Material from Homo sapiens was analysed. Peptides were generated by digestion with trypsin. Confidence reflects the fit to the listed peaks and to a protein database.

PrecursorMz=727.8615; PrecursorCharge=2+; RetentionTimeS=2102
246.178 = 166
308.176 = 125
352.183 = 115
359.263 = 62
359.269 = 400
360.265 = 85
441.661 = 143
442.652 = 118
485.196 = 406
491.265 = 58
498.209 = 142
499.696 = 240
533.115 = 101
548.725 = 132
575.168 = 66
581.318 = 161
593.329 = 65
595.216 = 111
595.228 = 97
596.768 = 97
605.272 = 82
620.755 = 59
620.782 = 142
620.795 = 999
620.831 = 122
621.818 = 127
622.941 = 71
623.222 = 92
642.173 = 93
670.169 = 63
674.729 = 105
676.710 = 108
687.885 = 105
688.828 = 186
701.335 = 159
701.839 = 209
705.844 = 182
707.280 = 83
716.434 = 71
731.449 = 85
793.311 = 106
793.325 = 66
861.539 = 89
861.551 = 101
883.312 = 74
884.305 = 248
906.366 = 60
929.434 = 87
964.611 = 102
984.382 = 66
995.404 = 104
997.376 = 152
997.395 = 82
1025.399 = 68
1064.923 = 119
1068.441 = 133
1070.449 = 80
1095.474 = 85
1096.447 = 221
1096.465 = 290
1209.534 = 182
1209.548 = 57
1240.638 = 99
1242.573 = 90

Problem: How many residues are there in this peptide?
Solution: It has 11 residues.

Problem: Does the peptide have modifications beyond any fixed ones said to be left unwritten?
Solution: Yes, modified as follows: phosphorylation on Y4 and carbamidomethylation on C6.

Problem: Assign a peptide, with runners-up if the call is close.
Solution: TLHY(ph)EC(cam)IVLVK [99%]

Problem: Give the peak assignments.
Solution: 246.178 -> y2; 359.263 -> y3; 442.652 -> b6++; 548.725 -> b8++; 595.228 -> b4; 605.272 -> b9++; 620.795 -> y9++; 623.222 -> internal LHY(ph)E; 670.169 -> internal HY(ph)EC(cam); 731.449 -> y6; 884.305 -> b6; 997.376 -> b7; 1096.447 -> b8; 1209.534 -> b9